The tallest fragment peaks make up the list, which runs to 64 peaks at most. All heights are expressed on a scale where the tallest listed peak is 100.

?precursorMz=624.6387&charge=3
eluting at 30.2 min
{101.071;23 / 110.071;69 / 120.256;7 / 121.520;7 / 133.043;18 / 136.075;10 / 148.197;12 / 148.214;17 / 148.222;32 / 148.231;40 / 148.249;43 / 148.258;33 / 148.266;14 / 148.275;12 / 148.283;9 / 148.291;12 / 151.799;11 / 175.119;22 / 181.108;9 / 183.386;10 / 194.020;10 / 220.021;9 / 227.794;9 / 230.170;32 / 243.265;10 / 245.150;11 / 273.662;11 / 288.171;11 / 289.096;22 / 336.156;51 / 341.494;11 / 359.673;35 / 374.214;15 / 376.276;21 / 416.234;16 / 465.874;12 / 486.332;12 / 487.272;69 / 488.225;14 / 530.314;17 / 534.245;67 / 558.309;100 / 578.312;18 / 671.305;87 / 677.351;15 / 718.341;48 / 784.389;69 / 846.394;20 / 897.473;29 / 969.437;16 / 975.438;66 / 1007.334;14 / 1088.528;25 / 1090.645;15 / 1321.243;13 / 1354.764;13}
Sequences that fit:
  [+229.1629]-GEAAC[+57.0215]QELLHC[+57.0215]AQR	high, 99%
Modified residues: a TMT 6/10/11-plex tag on the N-terminus, carbamidomethylation on C5 and carbamidomethylation on C11
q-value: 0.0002
Assigned peaks: {"imm(Q)": 101.071, "imm(H)": 110.071, "imm(C(cam))": 133.043, "y1": 175.119, "cleaved tag": 230.170, "int C[+57.0215]Q": 289.096, "y5 2+": 336.156, "y3": 374.214, "b2": 416.234, "b3": 487.272, "a4": 530.314, "y4": 534.245, "b4": 558.309, "y5": 671.305, "b5": 718.341, "y6": 784.389, "b6": 846.394, "y7": 897.473, "b7": 975.438, "b8": 1088.528}

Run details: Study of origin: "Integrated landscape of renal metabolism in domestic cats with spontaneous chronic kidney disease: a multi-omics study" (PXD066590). Derived from Felis catus. The sample: material: kidney medulla. The peptides come from proteins digested with trypsin. Mass spectrometer: Orbitrap Fusion Lumos.